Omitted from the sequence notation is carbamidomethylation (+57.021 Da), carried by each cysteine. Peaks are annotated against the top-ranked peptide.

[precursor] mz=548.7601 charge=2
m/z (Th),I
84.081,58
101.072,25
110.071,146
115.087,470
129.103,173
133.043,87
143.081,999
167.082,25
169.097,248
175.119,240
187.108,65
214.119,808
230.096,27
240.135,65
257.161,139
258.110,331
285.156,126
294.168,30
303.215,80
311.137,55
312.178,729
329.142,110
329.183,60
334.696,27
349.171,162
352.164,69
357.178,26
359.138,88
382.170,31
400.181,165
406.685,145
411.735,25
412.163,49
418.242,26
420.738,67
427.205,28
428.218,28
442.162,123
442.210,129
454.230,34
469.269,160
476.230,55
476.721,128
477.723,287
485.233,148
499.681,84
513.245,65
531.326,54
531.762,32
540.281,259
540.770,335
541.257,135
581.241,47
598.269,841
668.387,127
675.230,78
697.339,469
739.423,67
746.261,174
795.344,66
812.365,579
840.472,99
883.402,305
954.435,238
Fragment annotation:
imm. H	110.071
a(2)	115.087
b(2)	143.081
y(1)	175.119
b(3)	214.119
a(4)	257.161
internal AAD	258.110
b(4)	285.156
y(2)-H2O	294.168
y(2)	312.178
y(6)^2	349.171
internal AADV	357.178
b(5)-H2O	382.170
b(5)	400.181
y(7)^2	406.685
y(3)	427.205
y(9)^2	477.723
y(10)^2	513.245
y(5)-NH3	581.241
y(5)	598.269
y(6)	697.339
y(7)-NH3	795.344
y(7)	812.365
y(8)	883.402
y(9)	954.435
Candidate: AAAADVGNDHR (very strong, 99%)
Molecular formula: C43H69N17O17
Theoretical neutral mass: 1095.5057 Da
Error: -0.1 ppm
Matched intensity: 67%
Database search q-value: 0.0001
Order taken from the database: G7-N8

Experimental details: Peptides were generated by digestion with trypsin.